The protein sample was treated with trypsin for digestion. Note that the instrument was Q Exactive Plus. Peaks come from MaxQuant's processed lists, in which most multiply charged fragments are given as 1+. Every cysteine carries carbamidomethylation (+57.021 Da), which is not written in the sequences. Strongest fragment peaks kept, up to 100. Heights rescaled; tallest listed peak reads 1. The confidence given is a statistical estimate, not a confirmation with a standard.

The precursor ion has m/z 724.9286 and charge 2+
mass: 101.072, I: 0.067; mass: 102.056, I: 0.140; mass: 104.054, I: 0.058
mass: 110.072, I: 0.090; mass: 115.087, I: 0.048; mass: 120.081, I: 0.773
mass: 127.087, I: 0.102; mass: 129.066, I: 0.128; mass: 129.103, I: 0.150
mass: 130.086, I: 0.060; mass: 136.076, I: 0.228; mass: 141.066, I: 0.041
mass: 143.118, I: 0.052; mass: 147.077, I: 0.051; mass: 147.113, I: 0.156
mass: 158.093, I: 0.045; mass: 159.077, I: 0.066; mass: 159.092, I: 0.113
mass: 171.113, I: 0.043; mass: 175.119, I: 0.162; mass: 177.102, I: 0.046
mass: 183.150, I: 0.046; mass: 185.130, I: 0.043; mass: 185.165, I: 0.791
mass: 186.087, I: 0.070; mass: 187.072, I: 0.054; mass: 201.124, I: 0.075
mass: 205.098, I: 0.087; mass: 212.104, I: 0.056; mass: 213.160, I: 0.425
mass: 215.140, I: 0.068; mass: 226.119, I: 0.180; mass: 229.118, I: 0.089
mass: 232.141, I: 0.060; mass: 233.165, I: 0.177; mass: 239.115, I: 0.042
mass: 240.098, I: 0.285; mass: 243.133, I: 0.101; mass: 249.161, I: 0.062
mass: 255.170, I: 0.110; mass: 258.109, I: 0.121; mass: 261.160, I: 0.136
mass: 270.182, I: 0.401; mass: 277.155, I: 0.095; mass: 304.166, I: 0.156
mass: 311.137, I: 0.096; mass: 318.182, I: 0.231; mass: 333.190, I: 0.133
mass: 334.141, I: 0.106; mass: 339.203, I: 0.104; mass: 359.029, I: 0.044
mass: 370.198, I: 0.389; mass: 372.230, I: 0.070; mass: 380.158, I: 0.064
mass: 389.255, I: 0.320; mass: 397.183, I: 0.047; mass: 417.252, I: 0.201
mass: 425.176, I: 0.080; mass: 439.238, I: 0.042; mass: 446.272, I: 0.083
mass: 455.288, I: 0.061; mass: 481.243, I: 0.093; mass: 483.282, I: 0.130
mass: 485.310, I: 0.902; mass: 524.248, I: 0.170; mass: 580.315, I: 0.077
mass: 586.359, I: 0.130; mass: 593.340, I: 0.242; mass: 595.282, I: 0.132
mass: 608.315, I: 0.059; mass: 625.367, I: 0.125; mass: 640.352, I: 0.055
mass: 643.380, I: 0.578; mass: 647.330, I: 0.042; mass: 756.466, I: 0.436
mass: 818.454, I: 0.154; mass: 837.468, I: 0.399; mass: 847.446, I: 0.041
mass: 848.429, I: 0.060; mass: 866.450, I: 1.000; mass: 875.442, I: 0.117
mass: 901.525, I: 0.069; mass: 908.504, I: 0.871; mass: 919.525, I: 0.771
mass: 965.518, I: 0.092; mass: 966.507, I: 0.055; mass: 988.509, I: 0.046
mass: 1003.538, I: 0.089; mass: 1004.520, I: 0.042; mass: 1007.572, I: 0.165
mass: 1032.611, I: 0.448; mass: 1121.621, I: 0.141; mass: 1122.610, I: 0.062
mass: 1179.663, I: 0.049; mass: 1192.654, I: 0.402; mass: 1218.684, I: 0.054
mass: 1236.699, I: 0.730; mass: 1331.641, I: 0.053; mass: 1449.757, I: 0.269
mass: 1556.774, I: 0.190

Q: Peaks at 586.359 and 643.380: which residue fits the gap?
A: The gap amounts to 57.021; the matching residue is glycine (G) at residue mass 57.021.

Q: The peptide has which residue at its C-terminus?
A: Lysine, i.e. K.

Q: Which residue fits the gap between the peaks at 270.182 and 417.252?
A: Spacing 147.070 -> phenylalanine (F), residue mass 147.068.

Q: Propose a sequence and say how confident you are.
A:
* IVGFLYLGTPQLK (confident, 99%)

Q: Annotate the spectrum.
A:
ion	m/z
imm Q	101.072
imm F	120.081
y1-H2O	129.103
y1-NH3	130.086
imm Y	136.076
internal GT-H2O	141.066
internal LG-CO	143.118
y1	147.113
internal GT	159.077
internal LG	171.113
internal GF-CO	177.102
a2	185.165
internal GF	205.098
b2	213.160
internal PQ	226.119
internal FL-CO	233.165
internal LY-CO	249.161
internal FL	261.160
b3	270.182
internal LY	277.155
internal VGF	304.166
internal GFL	318.182
internal PQL	339.203
a4	389.255
b4	417.252
internal GFLY	481.243
y4	485.310
y5	586.359
y6-H2O	625.367
y6	643.380
y7	756.466
y8-H2O	901.525
y8	919.525
y9	1032.611
y11-H2O	1218.684
y11	1236.699